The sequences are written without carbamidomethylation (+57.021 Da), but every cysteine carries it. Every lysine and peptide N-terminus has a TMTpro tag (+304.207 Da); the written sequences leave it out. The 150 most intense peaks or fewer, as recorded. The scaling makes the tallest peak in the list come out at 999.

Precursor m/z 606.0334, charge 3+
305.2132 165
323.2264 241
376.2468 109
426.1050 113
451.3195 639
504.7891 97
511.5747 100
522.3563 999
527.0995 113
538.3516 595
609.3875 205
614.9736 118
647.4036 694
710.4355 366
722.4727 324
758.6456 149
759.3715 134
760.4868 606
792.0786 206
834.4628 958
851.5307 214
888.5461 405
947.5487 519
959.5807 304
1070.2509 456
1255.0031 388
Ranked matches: {"AITGIQAFTASK": "very high"}
Molecular formula: C70[13C]14H140N16[15N]4O23 | Theoretical neutral mass: 1815.0751 Da | Mass error: +1.8 ppm | Share of listed intensity explained: 44% | Bond coverage: 9 of 11 | Protein: Glutaryl-CoA dehydrogenase, mitochondrial (GCDH, Q92947) | Protein positions: 427-438
Fragment ions: b4 = 647.4036, y1 = 451.3195, b5 = 760.4868, y2 = 538.3516, b6 = 888.5461, y4 = 710.4355, b7 = 959.5807, y3 = 609.3875, tag ion = 305.2132, b1 = 376.2468

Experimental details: Taxonomy: Homo sapiens. Urea lysis, reduction/alkylation, Lys-C digestion, TMTpro 16-plex labelling, pooling, high-pH reversed-phase fractionation into 24 concatenated fractions; nanoLC C18 120-min gradient, Q Exactive HF-X, top-20 DDA. Sample conditions: run type: fraction series; extract: whole proteome (no phospho-enrichment); tmt channels: vehicle (DMSO) or ALK inhibitor (AL1), monoculture or coculture with fibroblasts, 4 replicates each; fraction: 02.